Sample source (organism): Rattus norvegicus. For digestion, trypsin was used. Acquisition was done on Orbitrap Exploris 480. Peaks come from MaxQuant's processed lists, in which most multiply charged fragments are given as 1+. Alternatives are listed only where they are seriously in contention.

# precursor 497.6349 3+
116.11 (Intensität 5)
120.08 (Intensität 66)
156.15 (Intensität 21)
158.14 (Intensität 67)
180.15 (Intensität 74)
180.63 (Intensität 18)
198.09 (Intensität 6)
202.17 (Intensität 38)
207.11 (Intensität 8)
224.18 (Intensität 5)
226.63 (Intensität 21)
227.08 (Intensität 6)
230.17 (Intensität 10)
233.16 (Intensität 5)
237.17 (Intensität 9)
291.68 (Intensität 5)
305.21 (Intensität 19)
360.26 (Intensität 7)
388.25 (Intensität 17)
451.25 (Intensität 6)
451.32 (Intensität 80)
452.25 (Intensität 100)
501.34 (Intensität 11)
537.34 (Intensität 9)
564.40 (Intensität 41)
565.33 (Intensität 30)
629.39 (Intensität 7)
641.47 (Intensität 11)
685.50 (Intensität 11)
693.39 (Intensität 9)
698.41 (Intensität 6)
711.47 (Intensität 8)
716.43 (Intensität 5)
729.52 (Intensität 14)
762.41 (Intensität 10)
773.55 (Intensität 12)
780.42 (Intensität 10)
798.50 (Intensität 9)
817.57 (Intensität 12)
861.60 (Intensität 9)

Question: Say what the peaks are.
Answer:
y1: 451.32
y2: 564.40
y3: 711.47
y4: 798.50
b1: 452.25
b2: 565.33
b3: 693.39
b4: 780.42
b2-CH4SO: 501.34
b3-CH4SO: 629.39
b4-CH4SO: 716.43
b4-H2O: 762.41
a2: 537.34
Imm-F: 120.08
cleaved tag: 305.21

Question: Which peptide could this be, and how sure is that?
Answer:
1. [+304.2071]-M[+15.9949]LQSFIK[+304.2071] [near certain]

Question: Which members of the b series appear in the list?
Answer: b1, b2, b3 and b4.

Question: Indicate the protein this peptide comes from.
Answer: ATP synthase subunit ATP5MPL, mitochondrial (Atp5mpl, D3Z9R8), residues 1 to 7; number of other genes with the same peptide: 1.

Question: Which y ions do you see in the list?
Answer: y1, y2, y3 and y4.

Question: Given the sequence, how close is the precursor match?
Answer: theoretical_mz=497.6347; error=+0.3 ppm.